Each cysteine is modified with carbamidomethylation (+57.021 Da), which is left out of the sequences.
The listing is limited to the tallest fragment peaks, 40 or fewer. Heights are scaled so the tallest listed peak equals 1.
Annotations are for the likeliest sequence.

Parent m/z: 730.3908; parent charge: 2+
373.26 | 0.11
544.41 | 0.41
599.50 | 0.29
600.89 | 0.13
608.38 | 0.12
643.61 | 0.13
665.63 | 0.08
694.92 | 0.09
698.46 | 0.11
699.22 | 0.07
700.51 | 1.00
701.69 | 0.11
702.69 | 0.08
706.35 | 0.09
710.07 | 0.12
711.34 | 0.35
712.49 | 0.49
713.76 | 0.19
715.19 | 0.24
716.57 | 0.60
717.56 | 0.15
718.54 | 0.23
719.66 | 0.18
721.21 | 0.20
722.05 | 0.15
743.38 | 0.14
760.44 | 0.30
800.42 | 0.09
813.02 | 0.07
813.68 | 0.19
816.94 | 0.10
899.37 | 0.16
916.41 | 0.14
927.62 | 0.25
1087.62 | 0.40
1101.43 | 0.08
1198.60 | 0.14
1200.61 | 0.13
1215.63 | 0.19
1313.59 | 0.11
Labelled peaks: 544.41 = y5; 643.61 = y6; 700.51 = y7; 813.68 = y8; 927.62 = y9; 1087.62 = y10; 1215.63 = y11; 608.38 = y11^2; 373.26 = b3; 760.44 = b6; 916.41 = b8; 1101.43 = b10; 1200.61 = b11; 1313.59 = b12; 1198.60 = y11-17; 743.38 = b6-17; 800.42 = b7-17; 899.37 = b8-17; 701.69 = y7+i
Proposed peptide: PFQCNIGVGQVIK (very strong)
Mods: only the fixed ones; Share of listed intensity explained: 51%; Species: Saccharomyces cerevisiae; Precursor neutral mass: 1458.767 Da; Residues whose order the peaks leave open: P1-F2, G9-Q10

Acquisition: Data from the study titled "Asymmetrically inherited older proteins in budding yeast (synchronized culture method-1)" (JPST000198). Biological source: Saccharomyces cerevisiae. The study looks for older proteins that are asymmetrically kept by budding yeast mother cells during division. Cells were synchronized in G1 with alpha-factor mating pheromone, then grown through one cycle while newly made proteins were labelled with a stable isotope amino acid. Mother and daughter cells were then separated and analysed in three datasets, each split into fractions. The proteins had been digested by trypsin. Data acquired on LTQ Orbitrap. Fragment masses are of low resolution, good to about 0.5 m/z.